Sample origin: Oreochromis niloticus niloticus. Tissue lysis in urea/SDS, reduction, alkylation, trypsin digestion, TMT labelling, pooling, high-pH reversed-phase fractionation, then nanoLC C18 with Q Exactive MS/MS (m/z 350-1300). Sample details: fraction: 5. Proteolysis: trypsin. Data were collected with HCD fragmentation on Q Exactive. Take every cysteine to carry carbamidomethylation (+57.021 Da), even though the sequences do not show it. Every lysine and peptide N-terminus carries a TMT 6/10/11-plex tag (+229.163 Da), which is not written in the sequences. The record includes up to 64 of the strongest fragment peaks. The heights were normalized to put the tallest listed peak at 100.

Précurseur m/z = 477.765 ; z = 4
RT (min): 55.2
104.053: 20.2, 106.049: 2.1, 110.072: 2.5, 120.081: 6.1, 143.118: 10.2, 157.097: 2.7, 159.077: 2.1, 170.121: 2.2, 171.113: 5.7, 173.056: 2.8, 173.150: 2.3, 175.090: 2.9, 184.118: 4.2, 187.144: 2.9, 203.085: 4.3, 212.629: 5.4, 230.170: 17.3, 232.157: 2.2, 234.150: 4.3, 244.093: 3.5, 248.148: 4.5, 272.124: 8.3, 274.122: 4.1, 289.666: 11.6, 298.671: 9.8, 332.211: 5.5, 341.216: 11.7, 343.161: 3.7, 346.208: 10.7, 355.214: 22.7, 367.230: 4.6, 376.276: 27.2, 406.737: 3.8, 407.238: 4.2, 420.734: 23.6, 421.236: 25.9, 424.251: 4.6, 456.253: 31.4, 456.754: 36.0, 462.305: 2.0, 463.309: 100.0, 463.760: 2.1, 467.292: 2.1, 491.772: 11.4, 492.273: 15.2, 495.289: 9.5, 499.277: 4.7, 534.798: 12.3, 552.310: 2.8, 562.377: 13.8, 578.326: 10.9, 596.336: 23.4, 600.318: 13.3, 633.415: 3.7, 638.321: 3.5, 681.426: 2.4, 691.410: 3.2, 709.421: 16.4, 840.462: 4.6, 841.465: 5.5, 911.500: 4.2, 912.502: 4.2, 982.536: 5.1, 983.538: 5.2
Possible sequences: {"HGATIMAAVGDAVSK, carrying a sodium ion in place of a proton (+21.982 Da) at an undetermined site": 0.90}
Protein match: Hemoglobin subunit alpha-B (LOC109201896, A0A669CYL7)
Protein's organism: Oreochromis niloticus
Matched peaks:
- imm(M), 104.053
- imm(H), 110.072
- internal-AV-CO, 143.118
- internal-VG, 157.097
- internal-AV, 171.113
- internal-MA-CO, 175.090
- b1²⁺, 184.118
- internal-MA, 203.085
- b2²⁺, 212.629
- intact tag, 230.170
- y2²⁺, 232.157
- b3²⁺, 248.148
- internal-MAA, 274.122
- b4-H2O²⁺, 289.666
- b4²⁺, 298.671
- b5-H2O²⁺, 346.208
- b5²⁺, 355.214
- b1, 367.230
- y1, 376.276
- b6²⁺, 420.734
- b2, 424.251
- b7²⁺, 456.253
- b7²⁺+i, 456.754
- y2, 463.309
- y7²⁺, 463.760
- a3, 467.292
- b8²⁺, 491.772
- b3, 495.289
- y8²⁺, 499.277
- y9²⁺, 534.798
- y3, 562.377
- b4-H2O, 578.326
- b4, 596.336
- y10²⁺, 600.318
- y4, 633.415
- b11²⁺, 638.321
- a5, 681.426
- b5-H2O, 691.410
- b5, 709.421
- b6, 840.462
- b7, 911.500
- b7+i, 912.502
- b8, 982.536
- b8+i, 983.538